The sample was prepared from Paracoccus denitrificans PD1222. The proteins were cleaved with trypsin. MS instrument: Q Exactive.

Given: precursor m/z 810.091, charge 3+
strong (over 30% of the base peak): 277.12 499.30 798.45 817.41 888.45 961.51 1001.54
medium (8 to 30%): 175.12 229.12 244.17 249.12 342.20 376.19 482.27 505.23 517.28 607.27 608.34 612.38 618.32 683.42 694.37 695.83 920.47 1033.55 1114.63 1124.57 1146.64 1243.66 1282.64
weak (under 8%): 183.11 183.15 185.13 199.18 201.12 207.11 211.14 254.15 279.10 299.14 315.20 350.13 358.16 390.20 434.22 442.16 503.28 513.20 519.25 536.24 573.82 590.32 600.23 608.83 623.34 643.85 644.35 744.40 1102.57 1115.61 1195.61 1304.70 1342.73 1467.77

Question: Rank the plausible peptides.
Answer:
1. LAMAVHAPEIISAYYDAIPLNR | 99%

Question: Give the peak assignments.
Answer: y1 at 175.12 | internal-IS-H2O at 183.11 | internal-IP-CO at 183.15 | b2 at 185.13 | internal-IS at 201.12 | internal-IP at 211.14 | internal-YD at 279.10 | internal-YDA at 350.13 | internal-YYD at 442.16 | y4-NH3 at 482.27 | y4 at 499.30 | internal-AYYD at 513.20 | b10++ at 517.28 | b11++ at 573.82 | y5 at 612.38 | b6 at 623.34 | b13-H2O++ at 643.85 | b13-H2O++ iso1 at 644.35 | y6 at 683.42 | b7 at 694.37 | y7 at 798.45 | b9 at 920.47 | y8 at 961.51 | b10 at 1033.55 | y9 at 1124.57 | b11 at 1146.64 | y10 at 1195.61 | y11 at 1282.64 | b13 at 1304.70 | b14 at 1467.77
Probably mixed in: FEVELIAPIAMEEK, 2+, precursor 809.92. Ions: b2 at 277.12 | b3 at 376.19 | b4 at 505.23 | y4 at 536.24 | y5 at 607.27 | b5 at 618.32 | y7 at 817.41 | y8 at 888.45 | y9 at 1001.54 | y10 at 1114.63 | y11 at 1243.66 | y12 at 1342.73